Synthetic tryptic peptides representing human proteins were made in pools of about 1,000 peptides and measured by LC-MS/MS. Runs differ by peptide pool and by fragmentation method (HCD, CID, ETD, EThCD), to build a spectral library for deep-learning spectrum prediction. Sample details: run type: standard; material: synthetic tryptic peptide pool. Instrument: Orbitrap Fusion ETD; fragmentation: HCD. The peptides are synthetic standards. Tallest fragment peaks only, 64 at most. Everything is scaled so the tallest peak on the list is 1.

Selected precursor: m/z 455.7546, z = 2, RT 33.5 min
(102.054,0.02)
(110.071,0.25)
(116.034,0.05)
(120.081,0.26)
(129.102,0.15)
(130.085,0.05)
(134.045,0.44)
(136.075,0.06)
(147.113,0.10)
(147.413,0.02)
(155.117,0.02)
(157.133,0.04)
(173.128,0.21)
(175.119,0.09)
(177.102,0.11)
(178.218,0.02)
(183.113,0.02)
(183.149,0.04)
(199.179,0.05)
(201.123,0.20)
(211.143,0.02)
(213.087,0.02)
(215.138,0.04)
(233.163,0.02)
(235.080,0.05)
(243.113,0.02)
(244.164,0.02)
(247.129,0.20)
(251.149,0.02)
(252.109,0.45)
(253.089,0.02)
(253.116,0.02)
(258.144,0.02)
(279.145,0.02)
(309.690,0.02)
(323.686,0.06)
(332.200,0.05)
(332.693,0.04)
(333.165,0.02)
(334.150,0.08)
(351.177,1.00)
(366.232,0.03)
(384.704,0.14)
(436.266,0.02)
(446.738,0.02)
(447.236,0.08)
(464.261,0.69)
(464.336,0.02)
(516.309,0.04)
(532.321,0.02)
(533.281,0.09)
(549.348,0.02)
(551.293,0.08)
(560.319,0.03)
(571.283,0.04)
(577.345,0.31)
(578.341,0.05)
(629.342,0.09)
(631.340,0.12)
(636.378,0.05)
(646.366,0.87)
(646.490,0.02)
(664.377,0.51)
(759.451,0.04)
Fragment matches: 134.045 y1 +D | 247.129 y2 +I | 252.109 b2 +NH | 351.177 b3 +V | 464.261 b4 +I | 577.345 b5 +I | 664.377 b6 +S | 332.693 b6 2+ | 116.034 y1-H2O | 235.080 b2-NH3 | 333.165 b3-H2O | 646.366 b6-H2O | 323.686 b6-H2O 2+ | 759.451 b7-H2O | 436.266 a4 | 549.348 a5 | 636.378 a6 | 173.128 internal IS-CO | 183.113 internal IS-H2O | 201.123 internal IS | 110.071 H immonium | 253.116 b2 isotope | 578.341 b5 isotope
Matches:
1. NHVIISID	near certain
Formula: C40H67N11O13 | Monoisotopic mass: 909.4920 Da | Mass error: +2.9 ppm | Observed mass: 909.495 Da | Specificity: one end was not made by the enzyme | Stretches of unproven order: N1-H2